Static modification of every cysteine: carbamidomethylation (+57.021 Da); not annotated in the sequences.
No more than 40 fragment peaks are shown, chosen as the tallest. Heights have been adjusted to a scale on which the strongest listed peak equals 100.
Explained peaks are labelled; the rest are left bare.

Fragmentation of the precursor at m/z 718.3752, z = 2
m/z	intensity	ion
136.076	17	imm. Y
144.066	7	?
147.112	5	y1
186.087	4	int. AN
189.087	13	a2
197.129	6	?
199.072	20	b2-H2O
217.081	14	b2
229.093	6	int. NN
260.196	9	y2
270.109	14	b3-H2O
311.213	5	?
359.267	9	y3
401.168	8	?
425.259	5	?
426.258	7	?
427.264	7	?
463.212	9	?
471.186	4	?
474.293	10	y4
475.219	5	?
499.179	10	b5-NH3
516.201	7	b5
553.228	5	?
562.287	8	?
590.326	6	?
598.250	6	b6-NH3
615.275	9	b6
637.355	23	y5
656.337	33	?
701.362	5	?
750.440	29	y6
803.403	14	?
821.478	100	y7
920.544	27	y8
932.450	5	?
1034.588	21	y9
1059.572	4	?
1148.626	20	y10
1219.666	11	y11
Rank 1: DTANNVALYDVLK
ID confidence: 0.99
Modified residues: none
Formula: C63H102N16O22
Calculated mass: 1434.7355 Da
Cleavages seen: 11 of 12

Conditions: The study's record names Spodoptera frugiperda and Trichoplusia ni. Conditions of this sample: strain: High Five; material: cells; extract: tryptic peptides, high pH reversed-phase prefractionated; method: MaxQuant Andromeda peak list, HCD FTMS. The proteins were cleaved with trypsin. Note that fragments of known charge are reported as if singly charged.